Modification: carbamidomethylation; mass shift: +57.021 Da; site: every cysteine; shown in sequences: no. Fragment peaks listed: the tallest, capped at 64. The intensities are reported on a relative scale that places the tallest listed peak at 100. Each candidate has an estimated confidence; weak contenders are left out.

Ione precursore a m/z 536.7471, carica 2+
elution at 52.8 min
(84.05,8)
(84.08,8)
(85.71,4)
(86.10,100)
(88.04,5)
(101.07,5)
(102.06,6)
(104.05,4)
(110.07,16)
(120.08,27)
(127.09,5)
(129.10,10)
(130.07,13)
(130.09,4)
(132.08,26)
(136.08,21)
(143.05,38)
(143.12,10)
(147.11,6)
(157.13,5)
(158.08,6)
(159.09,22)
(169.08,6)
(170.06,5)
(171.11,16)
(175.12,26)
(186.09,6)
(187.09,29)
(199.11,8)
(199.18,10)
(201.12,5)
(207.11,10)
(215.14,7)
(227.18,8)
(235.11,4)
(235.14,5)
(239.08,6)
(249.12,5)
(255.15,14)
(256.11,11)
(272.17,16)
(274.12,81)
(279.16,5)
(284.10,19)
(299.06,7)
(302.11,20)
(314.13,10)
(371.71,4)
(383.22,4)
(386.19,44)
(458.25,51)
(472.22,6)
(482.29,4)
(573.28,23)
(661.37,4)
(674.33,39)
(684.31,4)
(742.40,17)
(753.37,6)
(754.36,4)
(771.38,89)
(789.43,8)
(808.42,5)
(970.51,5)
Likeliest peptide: DWPTDWPR - high
PTMs: none; Precursor error: +2.1 ppm; Matched intensity: 49%; Neutral mass: 1071.480 Da; Order taken from the database: D1-W2
Explained peaks: y1 +R at 175.12; y2 +P at 272.17; y3 +W at 458.25; y4 +D at 573.28; y5 +T at 674.33; y6 +P at 771.38; y6++ at 386.19; b2 +DW at 302.11; y2-NH3 at 255.15; y6-H2O at 753.37; b2-H2O at 284.10; a1 at 88.04; a2 at 274.12; int(PT-CO) at 171.11; int(PT) at 199.11; int(PTD) at 314.13; imm. W at 159.09

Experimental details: Proteins were digested with trypsin. The method of fragmentation was HCD.